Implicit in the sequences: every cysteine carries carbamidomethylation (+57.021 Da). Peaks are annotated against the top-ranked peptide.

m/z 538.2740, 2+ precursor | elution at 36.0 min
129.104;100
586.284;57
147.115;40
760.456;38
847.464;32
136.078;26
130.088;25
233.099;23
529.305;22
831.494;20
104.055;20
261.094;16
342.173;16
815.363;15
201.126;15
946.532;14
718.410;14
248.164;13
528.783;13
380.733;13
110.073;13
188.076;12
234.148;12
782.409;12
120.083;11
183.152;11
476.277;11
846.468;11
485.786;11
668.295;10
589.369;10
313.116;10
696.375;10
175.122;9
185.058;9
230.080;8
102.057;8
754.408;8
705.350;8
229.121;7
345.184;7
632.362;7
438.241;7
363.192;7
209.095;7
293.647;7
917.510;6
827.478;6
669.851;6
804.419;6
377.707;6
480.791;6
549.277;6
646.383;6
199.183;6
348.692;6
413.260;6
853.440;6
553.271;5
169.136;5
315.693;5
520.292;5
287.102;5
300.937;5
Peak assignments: y_1 147.115; y_2 234.148; y_3 363.192; y_4 476.277; y_5 589.369; y_6 718.410; y_8 846.468; b_2 230.080; b_3 287.102; y_1-H2O 129.104; y_1-NH3 130.088; y_3-H2O 345.184; immonium E 102.057
Sequence: DNGAEIIESK 0.99
Elemental formula: C44H74N12O19; Matched intensity: 29%; Protein: Small ribosomal subunit protein bS6 (rpsF, A0AAW9K7K6); Species: Carnobacterium maltaromaticum; Measured neutral mass: 1074.533 Da; Stretches of unproven order: D1-N2

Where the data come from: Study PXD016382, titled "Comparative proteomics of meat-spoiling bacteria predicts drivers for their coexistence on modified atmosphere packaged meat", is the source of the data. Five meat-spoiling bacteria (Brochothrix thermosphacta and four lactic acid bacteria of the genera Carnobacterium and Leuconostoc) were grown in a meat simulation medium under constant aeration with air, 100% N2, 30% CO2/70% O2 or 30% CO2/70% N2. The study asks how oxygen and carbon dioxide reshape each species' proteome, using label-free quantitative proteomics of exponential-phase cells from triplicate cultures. Sample details: material: bacterial cells; medium: meat simulation medium; time: exponential growth phase. The proteins were cleaved with trypsin. Tandem mass spectra were obtained on Q Exactive HF-X by means of HCD fragmentation.